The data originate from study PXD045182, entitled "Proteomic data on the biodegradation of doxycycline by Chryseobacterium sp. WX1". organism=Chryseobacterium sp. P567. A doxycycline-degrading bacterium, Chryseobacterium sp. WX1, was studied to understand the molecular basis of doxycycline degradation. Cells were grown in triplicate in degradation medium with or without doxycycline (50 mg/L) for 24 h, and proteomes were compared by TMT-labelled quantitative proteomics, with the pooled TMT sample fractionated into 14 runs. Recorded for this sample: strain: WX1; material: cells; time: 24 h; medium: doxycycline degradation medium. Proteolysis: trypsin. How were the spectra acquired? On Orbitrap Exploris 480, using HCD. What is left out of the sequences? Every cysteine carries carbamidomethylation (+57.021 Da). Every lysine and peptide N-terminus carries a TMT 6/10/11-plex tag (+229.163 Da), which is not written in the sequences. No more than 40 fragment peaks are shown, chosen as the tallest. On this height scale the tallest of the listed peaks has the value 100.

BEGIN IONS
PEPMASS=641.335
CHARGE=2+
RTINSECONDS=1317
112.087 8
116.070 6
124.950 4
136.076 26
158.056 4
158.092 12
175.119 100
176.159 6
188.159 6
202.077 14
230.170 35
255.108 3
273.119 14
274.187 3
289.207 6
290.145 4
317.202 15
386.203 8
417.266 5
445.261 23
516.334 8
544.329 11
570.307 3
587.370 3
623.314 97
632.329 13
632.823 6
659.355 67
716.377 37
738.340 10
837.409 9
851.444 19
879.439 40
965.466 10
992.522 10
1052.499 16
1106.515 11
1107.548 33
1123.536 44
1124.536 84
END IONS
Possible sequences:
1. SQVDGYLDR - 0.99
PTMs: only the fixed ones
Monoisotopic mass: 1280.6564 Da
Cleavages seen: 8 of 8
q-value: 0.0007
Precursor neutral mass: 1280.655 Da
Residues whose order the peaks leave open: none
Identified fragments: y1 at 175.119; y5 at 623.314; b4 at 659.355; b6 at 879.439; b5 at 716.377; tag ion at 230.170; b8 at 1107.548; imm. Y at 136.076; b2 at 445.261; a6 at 851.444; b1 at 317.202; y2-NH3 at 273.119; p-H2O++ at 632.329; y1-NH3 at 158.092; b3 at 544.329; b7 at 992.522; y6 at 738.340; y8 at 965.466; y7 at 837.409; y3-NH3 at 386.203; imm. R-NH3 at 112.087; a3 at 516.334; a1 at 289.207; p-NH3++ at 632.823; a2 at 417.266; y2 at 290.145